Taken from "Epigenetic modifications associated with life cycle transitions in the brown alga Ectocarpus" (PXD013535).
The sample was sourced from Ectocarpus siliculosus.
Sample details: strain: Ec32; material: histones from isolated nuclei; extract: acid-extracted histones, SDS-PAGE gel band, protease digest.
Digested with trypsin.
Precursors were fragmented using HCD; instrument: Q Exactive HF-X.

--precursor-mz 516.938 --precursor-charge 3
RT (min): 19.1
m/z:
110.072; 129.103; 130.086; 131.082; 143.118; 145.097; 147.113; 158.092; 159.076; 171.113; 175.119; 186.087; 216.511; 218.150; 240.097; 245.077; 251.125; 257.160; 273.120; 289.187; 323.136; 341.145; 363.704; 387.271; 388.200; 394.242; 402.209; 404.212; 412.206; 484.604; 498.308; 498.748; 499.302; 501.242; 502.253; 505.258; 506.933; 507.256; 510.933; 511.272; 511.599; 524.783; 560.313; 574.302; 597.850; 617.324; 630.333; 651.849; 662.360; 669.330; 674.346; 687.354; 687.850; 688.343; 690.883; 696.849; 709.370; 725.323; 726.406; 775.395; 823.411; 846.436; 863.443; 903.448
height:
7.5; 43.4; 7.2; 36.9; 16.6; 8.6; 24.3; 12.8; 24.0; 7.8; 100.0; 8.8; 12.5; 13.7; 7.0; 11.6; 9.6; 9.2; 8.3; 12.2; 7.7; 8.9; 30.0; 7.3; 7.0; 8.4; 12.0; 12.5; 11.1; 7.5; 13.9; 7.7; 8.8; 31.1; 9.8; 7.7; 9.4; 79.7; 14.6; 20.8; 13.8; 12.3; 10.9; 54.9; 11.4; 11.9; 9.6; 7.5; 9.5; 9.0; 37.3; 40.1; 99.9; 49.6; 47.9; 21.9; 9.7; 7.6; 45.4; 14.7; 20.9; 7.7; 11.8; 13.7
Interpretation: SASRPARPGPAPGGDR
Est. probability: 90%
Mods: none | Elemental formula: C63H105N25O21 | Theoretical neutral mass: 1547.7917 Da | Share of listed intensity explained: 49% | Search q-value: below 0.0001 | Protein: Plectin/eS10 N-terminal domain-containing protein (Esi_0071_0067, D7G639) | Protein positions: 95-110 | Species: Ectocarpus siliculosus | Residues whose order the peaks leave open: S1-A2, S3-R4, P5-R7, P8-G9, P10-A11, P12-G14
Interpreted peaks:
| m/z | ion |
|---|---|
| 131.082 | a2 |
| 158.092 | y1-NH3 |
| 159.076 | b2 |
| 175.119 | y1 |
| 251.125 | y5²⁺ |
| 273.120 | y2-NH3 |
| 363.704 | b7²⁺ |
| 402.209 | b4 |
| 412.206 | y9²⁺ |
| 501.242 | y5 |
| 510.933 | p-H2O³⁺ |
| 511.272 | p-H2O³⁺ 13C |
| 524.783 | b11²⁺ |
| 574.302 | y12²⁺ |
| 630.333 | b14²⁺ |
| 669.330 | y7 |
| 687.354 | y14-NH3²⁺ |
| 687.850 | b15²⁺ |
| 709.370 | b7-NH3 |
| 726.406 | b7 |
| 823.411 | y9 |
| 863.443 | b9-NH3 |
Likely interfering peptide: QGATGNVDAAK [z=2] - y1 147.113, b2 186.087, y2 218.150, y3 289.187, y4 404.212, y6 617.324, y7 674.346, y8 775.395, y9 846.436, y10 903.448